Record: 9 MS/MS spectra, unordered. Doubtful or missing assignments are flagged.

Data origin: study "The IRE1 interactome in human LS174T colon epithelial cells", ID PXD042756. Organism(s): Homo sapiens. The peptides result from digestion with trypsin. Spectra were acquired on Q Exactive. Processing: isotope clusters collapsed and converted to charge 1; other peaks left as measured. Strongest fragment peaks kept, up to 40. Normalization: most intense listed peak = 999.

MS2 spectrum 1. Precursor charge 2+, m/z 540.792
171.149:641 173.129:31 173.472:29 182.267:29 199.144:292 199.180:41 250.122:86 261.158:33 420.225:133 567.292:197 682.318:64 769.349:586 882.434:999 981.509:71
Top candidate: VVLSDFGLCK [99%]
Monoisotopic mass: 1079.5685 Da
Species: Homo sapiens
Measured neutral mass: 1079.569 Da
Labelled peaks:
171.149 a2
199.144 b2
250.122 y2
420.225 y4
567.292 y5
682.318 y6
769.349 y7
882.434 y8
981.509 y9

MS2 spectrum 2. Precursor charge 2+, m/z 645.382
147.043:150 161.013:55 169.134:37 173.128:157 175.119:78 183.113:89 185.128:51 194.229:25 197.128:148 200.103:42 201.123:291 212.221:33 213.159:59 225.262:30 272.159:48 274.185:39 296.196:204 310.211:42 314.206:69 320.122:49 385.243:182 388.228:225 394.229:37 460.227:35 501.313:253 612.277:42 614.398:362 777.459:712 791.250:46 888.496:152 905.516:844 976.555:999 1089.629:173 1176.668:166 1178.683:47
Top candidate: ISLATPRQLYK [90%]
Monoisotopic mass: 1288.7503 Da
Species: Homo sapiens
Measured neutral mass: 1288.749 Da
Labelled peaks:
173.128 a2
183.113 b2-H2O
185.128 internal LA
201.123 b2
272.159 internal SLA
296.196 b3-H2O
314.206 b3
385.243 b4
394.229 y6-NH3++
888.496 y7-NH3
905.516 y7
976.555 y8
1089.629 y9
1176.668 y10

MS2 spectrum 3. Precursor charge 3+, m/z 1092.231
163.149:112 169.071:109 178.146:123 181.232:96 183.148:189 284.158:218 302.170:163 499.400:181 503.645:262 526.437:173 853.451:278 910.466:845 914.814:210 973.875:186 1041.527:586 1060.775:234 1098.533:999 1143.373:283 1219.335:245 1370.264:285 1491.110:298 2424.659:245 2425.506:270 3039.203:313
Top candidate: STLITDGSTPINLFNTAFGLLGMGPEGQPLGR [60%]; or anything else [40%]
Measured neutral mass: 3273.671 Da
Labelled peaks:
284.158 b3-H2O
302.170 b3
853.451 y8
910.466 y9
1098.533 y11

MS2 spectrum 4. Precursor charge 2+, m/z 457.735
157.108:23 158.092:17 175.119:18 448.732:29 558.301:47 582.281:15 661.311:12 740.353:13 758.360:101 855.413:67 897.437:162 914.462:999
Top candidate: RPCPGATGR [99%]
Monoisotopic mass: 913.4552 Da
Species: Homo sapiens
Measured neutral mass: 913.455 Da
Labelled peaks:
157.108 y1-H2O
158.092 y1-NH3
175.119 y1
448.732 p-H2O++
558.301 y6
582.281 b6
661.311 y7
740.353 b8
758.360 y8
914.462 p

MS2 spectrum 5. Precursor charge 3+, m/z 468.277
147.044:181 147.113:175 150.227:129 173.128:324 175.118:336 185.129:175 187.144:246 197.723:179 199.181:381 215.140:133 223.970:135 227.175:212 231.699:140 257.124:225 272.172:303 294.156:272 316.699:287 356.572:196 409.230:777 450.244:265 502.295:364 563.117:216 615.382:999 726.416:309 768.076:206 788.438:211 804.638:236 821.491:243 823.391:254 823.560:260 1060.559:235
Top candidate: VGHVGPLQIGQAVK [90%]
Monoisotopic mass: 1401.8092 Da
Species: Homo sapiens
Measured neutral mass: 1401.809 Da
Labelled peaks:
147.113 y1
257.124 internal GQA
294.156 b3
450.244 b5
502.295 y5
615.382 y6
726.416 y7-NH3
788.438 b8

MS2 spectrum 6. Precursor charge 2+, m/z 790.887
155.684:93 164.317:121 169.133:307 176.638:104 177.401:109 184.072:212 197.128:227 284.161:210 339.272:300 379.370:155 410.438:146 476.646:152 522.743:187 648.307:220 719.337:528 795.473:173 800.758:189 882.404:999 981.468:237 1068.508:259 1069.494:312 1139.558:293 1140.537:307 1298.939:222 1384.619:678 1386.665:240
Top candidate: no reliable match
Measured neutral mass: 1579.759 Da

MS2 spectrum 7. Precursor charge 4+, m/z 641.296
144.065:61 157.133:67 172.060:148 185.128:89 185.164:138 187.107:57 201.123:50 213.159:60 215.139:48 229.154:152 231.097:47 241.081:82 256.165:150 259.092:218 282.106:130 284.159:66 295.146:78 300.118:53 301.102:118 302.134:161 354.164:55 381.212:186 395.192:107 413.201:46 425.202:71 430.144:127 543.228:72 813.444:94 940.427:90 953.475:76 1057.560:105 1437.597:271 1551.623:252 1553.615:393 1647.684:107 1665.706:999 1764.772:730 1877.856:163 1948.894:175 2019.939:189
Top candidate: no confident match
Measured neutral mass: 2561.155 Da

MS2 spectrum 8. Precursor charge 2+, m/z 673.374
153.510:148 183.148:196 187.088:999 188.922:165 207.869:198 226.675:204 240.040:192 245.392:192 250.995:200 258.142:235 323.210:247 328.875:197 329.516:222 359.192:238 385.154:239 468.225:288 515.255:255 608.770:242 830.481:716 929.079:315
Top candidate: unknown
Measured neutral mass: 1344.733 Da

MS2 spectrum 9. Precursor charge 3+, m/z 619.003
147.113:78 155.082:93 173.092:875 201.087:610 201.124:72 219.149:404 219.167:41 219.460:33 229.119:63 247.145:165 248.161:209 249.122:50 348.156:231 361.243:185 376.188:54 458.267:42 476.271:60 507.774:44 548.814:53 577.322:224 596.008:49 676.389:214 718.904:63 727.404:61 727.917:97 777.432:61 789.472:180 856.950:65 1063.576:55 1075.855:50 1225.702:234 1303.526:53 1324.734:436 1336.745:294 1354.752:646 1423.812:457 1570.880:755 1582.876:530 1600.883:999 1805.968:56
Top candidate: no reliable match
Measured neutral mass: 1853.987 Da